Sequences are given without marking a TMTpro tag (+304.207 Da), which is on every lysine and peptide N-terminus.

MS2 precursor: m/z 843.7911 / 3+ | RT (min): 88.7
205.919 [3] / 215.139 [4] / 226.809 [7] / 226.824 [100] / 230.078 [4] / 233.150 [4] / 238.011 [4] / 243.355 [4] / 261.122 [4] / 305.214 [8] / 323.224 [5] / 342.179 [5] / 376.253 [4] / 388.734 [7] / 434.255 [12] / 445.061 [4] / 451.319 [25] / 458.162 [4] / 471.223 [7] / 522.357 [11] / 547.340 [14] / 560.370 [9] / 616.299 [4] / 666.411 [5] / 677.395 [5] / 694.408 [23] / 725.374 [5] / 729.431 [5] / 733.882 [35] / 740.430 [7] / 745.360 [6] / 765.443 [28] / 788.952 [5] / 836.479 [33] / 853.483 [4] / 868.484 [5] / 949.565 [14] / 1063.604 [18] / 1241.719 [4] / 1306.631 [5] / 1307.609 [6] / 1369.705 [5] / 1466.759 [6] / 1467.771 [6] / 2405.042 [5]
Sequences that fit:
* ELFAALNPPFEQQW(diox)AK	0.90
Mods: dioxidation on W14; Precursor error: -1.8 ppm; Bonds covered: 12 of 15; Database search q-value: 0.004
Labelled peaks:
451.319: y1+
522.357: y2+
740.430: y3+
868.484: y4+
1369.705: y8+
1466.759: y9+
733.882: y9++
434.255: b1+
547.340: b2+
694.408: b3+
765.443: b4+
836.479: b5+
949.565: b6+
1063.604: b7+
725.374: y9-NH3++
666.411: a3+
342.179: internal PPF
471.223: internal PPFE
305.214: intact tag
1467.771: y9+ isotope

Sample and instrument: The enzyme used for digestion was trypsin. The measurements were made on Orbitrap Fusion Lumos.